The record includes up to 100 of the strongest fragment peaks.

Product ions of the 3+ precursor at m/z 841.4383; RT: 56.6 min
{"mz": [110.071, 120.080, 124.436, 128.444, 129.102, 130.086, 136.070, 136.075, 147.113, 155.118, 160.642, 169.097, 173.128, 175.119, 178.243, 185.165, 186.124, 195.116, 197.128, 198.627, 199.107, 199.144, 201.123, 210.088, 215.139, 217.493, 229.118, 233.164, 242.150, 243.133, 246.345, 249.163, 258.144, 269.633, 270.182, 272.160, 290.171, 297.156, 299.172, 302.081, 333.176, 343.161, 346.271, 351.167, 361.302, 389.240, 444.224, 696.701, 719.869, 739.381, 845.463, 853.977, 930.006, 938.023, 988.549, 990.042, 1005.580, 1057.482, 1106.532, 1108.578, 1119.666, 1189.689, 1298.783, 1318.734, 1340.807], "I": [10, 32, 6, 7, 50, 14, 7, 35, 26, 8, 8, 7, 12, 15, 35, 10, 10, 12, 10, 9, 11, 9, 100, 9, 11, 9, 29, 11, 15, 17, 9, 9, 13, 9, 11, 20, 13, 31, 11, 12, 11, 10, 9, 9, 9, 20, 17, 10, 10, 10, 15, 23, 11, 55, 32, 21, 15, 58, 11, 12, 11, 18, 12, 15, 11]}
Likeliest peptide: DLNGM(+15.99)TPAQFLEALNKNFIVE(+14.02)K, probability 90%
Modifications: oxidation on M5 and methylation on E21; Chemical formula: C113H180N28O35S; Theoretical neutral mass: 2521.2887 Da; Error: +1.7 ppm; Share of listed intensity explained: 53%; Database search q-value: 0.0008; Measured neutral mass: 2521.293 Da; Residues the ladder does not order: D1-L2, G4-M5, P7-A8, Q9-L11, A13-L14, N15-I19
Ion assignments:
* 120.080 = imm(F)
* 129.102 = y1-H2O
* 130.086 = y1-NH3
* 147.113 = y1
* 169.097 = internal PA
* 199.107 = internal TP
* 201.123 = a2
* 215.139 = internal LE-CO
* 229.118 = b2
* 243.133 = internal LE
* 272.160 = y2-H2O
* 290.171 = y2
* 297.156 = internal PAQ
* 299.172 = internal ALN
* 343.161 = b3
* 389.240 = y3
* 444.224 = internal PAQF
* 845.463 = y14-NH3²⁺
* 853.977 = y14²⁺
* 938.023 = y16²⁺
* 988.549 = y17²⁺
* 1005.580 = y8
* 1189.689 = y10
* 1318.734 = y11

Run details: This sample is of Prevotella intermedia ATCC 25611 = DSM 20706 origin. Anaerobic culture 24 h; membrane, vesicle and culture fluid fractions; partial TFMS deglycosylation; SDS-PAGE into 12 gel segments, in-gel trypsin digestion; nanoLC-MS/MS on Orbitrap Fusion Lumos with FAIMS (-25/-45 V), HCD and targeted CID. Conditions of this sample: strain: ATCC 25611; medium: brain-heart infusion and tryptic soy broth with hemin, vitamin K and cysteine; time: 24 h growth. Cleaved with trypsin. Spectra were acquired on Orbitrap Fusion Lumos.